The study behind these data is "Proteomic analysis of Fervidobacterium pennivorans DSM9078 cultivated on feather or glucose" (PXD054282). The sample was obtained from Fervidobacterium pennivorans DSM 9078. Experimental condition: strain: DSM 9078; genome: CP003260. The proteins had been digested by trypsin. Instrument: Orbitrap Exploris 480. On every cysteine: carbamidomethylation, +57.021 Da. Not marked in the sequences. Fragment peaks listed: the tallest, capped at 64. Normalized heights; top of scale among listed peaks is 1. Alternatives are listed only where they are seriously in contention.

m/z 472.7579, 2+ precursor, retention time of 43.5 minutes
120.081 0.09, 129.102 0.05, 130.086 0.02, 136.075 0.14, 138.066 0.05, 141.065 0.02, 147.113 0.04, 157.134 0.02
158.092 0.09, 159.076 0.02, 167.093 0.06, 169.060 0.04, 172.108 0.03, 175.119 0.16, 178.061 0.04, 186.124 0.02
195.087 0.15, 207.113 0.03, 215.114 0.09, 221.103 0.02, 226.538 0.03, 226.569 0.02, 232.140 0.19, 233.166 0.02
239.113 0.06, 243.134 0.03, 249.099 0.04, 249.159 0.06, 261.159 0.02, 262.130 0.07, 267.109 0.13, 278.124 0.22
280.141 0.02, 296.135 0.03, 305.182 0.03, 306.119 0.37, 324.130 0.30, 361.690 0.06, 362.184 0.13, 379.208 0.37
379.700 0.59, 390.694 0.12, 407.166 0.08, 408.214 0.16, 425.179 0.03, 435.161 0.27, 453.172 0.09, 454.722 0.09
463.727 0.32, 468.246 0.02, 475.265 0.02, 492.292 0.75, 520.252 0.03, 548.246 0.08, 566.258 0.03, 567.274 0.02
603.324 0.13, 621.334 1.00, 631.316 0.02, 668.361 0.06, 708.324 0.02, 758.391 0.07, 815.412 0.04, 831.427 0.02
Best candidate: LYSIYSAK
Conf.: 0.90
Modified residues: none
Mass error: -0.2 ppm
Matched intensity: 6%
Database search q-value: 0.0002
Source protein: EF-hand domain-containing protein (Ferpe_1780, H9UE90)
Position in protein: 409-416
Protein's organism: Fervidobacterium pennivorans
Stretches of unproven order: S3-I4, S6-A7
Identified fragments:
147.113 y1
305.182 y3
468.246 y4
668.361 y6
831.427 y7
129.102 y1-H2O
130.086 y1-NH3
249.159 a2
136.075 Imm-Y